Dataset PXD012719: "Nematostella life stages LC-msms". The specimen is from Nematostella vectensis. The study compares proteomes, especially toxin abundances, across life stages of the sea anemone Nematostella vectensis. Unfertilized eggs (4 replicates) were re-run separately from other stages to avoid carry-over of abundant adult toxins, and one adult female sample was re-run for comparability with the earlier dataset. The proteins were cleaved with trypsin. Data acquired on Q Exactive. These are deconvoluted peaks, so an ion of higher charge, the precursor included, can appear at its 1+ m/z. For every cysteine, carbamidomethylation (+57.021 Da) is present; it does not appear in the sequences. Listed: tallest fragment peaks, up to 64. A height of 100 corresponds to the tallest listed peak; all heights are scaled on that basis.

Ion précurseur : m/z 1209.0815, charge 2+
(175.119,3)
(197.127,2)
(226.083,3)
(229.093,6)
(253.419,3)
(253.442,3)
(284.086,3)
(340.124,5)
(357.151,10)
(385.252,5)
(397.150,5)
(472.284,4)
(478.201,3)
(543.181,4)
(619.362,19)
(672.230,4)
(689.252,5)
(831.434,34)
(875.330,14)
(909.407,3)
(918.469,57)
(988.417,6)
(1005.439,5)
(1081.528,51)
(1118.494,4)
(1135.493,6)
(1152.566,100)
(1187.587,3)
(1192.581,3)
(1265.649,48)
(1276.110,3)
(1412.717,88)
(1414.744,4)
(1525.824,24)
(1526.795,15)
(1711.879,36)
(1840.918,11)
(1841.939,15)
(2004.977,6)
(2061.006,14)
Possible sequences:
1. NNQGYEWLFIAYSPDFSPIR (confidence 0.99)
Precursor mass error: -0.1 ppm
Matched intensity: 79%
Observed mass: 2416.148 Da
Fragment matches: [(1152.566, "y10"), (1412.717, "y12"), (918.469, "y8"), (1081.528, "y9"), (1265.649, "y11"), (1711.879, "y14"), (831.434, "y7"), (2061.006, "y17"), (875.330, "b7-NH3"), (1840.918, "y15"), (357.151, "b3"), (229.093, "b2"), (988.417, "b8-NH3"), (385.252, "y3"), (340.124, "b3-NH3"), (397.150, "b4-NH3"), (689.252, "b6-NH3"), (1005.439, "b8"), (472.284, "y4"), (175.119, "y1")]